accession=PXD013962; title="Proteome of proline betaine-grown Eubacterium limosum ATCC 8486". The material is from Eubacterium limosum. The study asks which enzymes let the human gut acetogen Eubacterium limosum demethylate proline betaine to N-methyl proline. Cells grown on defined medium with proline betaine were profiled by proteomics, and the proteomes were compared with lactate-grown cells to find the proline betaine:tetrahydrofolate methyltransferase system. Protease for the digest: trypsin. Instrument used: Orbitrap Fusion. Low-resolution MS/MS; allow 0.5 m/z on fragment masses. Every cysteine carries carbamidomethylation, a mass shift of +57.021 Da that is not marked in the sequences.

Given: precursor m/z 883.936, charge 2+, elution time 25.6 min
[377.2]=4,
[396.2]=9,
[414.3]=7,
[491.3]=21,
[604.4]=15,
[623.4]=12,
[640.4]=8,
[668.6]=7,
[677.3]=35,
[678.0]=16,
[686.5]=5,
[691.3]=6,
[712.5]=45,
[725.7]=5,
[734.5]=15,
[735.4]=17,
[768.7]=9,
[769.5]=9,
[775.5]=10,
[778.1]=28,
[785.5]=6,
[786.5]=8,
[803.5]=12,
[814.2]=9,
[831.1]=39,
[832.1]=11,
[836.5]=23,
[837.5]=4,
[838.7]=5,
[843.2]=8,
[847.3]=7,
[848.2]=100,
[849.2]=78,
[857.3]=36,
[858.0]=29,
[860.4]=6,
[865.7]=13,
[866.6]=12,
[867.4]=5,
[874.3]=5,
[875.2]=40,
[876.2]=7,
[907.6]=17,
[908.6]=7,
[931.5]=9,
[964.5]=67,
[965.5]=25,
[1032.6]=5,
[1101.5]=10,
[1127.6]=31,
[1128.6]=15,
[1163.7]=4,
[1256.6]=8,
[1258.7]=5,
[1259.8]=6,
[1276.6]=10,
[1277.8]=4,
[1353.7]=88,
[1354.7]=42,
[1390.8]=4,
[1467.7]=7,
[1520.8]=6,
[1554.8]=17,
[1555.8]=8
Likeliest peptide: IVSNPEYGATMINTEK
Reliability: secure, 99%
Alternative assignments: none
PTMs: none | Chemical formula: C76H123N19O27S | Explained intensity: 58% | Cleavages seen: 12 of 15 | Residues whose order the peaks leave open: I1-V2, T14-K16
Labelled peaks: y3 = 377.2; y4 = 491.3; y5 = 604.4; y6 = 735.4; y7 = 836.5; y8 = 907.6; y9 = 964.5; y10 = 1127.6; y11 = 1256.6; y12 = 1353.7; y12++ = 677.3; y13 = 1467.7; y13++ = 734.5; y14 = 1554.8; y14++ = 778.1; b4 = 414.3; b6 = 640.4; b7 = 803.5; b8 = 860.4; b9 = 931.5; b10 = 1032.6; b11 = 1163.7; b12 = 1276.6; b13 = 1390.8; b4-H2O = 396.2; b6-NH3 = 623.4; b7-H2O = 785.5; b7-NH3 = 786.5; b12-H2O = 1258.7; b12-NH3 = 1259.8; a7 = 775.5; prec-H2O++ = 875.2; y7 isotope = 837.5; y8 isotope = 908.6; y9 isotope = 965.5; y10 isotope = 1128.6; b12 isotope = 1277.8; y12 isotope = 1354.7; y14 isotope = 1555.8